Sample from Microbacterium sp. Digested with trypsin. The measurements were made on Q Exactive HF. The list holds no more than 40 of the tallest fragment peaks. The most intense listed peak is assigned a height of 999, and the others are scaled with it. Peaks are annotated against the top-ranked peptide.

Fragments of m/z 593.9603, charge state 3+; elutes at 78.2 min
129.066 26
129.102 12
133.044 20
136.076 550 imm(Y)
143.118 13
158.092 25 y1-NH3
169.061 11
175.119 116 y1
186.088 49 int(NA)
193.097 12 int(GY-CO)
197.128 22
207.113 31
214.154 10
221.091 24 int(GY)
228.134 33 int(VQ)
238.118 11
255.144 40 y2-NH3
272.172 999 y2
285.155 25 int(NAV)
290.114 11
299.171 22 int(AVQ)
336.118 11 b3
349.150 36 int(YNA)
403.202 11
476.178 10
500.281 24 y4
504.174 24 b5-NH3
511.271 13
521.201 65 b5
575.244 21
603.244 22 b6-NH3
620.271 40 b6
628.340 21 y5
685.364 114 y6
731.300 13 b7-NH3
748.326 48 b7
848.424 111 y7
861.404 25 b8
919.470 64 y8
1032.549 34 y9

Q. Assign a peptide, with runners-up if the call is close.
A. {"DGYNAVQIAYGQIDPR": "99%"}

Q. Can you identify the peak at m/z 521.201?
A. The identity of the m/z 521.201 peak is b5: the first 5 residues (DGYNA), charge 1+.

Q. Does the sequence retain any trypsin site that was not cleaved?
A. Count: 0.

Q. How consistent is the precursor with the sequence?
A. Error in ppm: +0.2 (calculated m/z 593.9602).

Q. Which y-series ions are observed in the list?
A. y1, y2, y4, y5, y6, y7, y8 and y9.